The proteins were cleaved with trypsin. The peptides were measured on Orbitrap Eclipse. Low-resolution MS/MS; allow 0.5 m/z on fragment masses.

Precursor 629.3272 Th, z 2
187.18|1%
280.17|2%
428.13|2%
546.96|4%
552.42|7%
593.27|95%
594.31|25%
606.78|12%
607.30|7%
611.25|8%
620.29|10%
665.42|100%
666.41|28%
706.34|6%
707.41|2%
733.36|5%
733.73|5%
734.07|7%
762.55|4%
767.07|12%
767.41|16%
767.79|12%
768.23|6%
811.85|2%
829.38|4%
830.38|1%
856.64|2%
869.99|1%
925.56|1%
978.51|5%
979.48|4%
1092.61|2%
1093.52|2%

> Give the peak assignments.
280.17 is y2 +NF | 593.27 is y5 +PSE | 706.34 is y6 +I | 552.42 is b5 | 665.42 is b6 +I | 762.55 is b7 +P | 978.51 is b9 +SE | 1092.61 is b10 +N | 546.96 is b10^2+ | 620.29 is p-H2O^2+ | 594.31 is y5 isotope | 666.41 is b6 isotope | 707.41 is y6 isotope | 979.48 is b9 isotope

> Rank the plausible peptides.
HSITLIPSENF (99%)

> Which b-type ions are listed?
b5, b6, b7, b9 and b10.

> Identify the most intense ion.
The peak at m/z 665.42 comes from b6, that is, the first 6 residues (HSITLI), charge 1+.

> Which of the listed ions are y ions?
y2, y5 and y6.